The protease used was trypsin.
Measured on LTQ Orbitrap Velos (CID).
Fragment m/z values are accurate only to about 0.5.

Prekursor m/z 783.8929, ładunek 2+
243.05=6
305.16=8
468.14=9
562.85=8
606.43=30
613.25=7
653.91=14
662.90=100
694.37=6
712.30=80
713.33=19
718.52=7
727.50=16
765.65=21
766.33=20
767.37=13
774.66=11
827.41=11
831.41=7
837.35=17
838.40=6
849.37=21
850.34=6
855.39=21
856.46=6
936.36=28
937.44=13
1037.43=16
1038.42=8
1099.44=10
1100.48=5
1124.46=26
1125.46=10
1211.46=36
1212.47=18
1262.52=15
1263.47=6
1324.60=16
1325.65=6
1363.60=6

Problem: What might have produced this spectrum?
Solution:
1. IEISSTSHPFYTGK - very high

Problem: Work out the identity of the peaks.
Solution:
| m/z | ion |
|---|---|
| 662.90 | y(12)²⁺ |
| 712.30 | y(6) |
| 1211.46 | y(11) |
| 606.43 | y(11)²⁺ |
| 936.36 | y(8) |
| 1124.46 | y(10) |
| 855.39 | b(8) |
| 849.37 | y(7) |
| 713.33 | y(6)+i |
| 1212.47 | y(11)+i |
| 837.35 | b(8)-H2O |
| 1324.60 | y(12) |
| 1037.43 | y(9) |
| 727.50 | y(13)²⁺ |
| 1262.52 | b(11) |
| 653.91 | y(12)-H2O²⁺ |
| 937.44 | y(8)+i |
| 774.66 | precursor-H2O²⁺ |
| 1099.44 | b(10) |
| 1125.46 | y(10)+i |
| 468.14 | y(4) |
| 305.16 | y(3) |
| 562.85 | y(10)²⁺ |
| 1038.42 | y(9)+i |
| 831.41 | y(7)-H2O |
| 613.25 | b(6)-H2O |
| 856.46 | b(8)+i |
| 1325.65 | y(12)+i |
| 243.05 | b(2) |
| 850.34 | y(7)+i |
| 1363.60 | b(12) |
| 1263.47 | b(11)+i |
| 838.40 | b(8)-H2O+i |
| 694.37 | y(6)-H2O |
| 1100.48 | b(10)+i |

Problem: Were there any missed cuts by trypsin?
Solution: None.

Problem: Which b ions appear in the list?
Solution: b2, b8, b10, b11 and b12.

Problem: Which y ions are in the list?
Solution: y3, y4, y6, y7, y8, y9, y10, y11, y12 and y13.